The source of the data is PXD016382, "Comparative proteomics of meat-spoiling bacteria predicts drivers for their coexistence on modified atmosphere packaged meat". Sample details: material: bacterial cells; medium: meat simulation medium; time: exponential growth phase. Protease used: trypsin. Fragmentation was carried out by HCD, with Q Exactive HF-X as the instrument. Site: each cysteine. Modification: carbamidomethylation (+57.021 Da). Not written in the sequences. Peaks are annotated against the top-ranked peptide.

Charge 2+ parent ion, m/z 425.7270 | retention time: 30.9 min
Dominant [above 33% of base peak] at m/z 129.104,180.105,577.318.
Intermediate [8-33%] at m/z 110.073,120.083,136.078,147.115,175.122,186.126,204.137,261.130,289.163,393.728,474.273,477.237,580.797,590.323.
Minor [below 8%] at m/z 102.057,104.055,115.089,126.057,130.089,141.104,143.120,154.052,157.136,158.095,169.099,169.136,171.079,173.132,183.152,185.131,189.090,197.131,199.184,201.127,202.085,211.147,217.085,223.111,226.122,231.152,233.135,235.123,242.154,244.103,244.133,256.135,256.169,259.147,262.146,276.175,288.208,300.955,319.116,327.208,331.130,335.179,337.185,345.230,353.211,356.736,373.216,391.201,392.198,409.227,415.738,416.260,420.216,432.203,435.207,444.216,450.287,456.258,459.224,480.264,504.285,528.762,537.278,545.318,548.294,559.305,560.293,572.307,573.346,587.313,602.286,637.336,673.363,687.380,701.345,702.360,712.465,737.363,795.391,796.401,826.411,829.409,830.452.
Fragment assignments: 147.115: y1, 262.146: y2, 420.216: y4, 477.237: y5, 590.323: y6, 737.363: y7, 261.130: b2, 129.104: y1-18, 130.089: y1-17, 244.133: y2-18, 459.224: y5-18, 572.307: y6-18, 673.363: y7-64, 197.131: b2-64, 233.135: a2, 393.728: precursor-64(2+), 104.055: imm(M)
Match: LM[Oxidation]IGGTDK
P(correct): 90%
PTMs: oxidation on M2 | Monoisotopic mass: 849.4266 Da | Precursor mass error: +15.1 ppm | Bond coverage: 6 of 7 | Protein's organism: Brochothrix thermosphacta | Measured neutral mass: 849.439 Da | Residues whose order the peaks leave open: G5-T6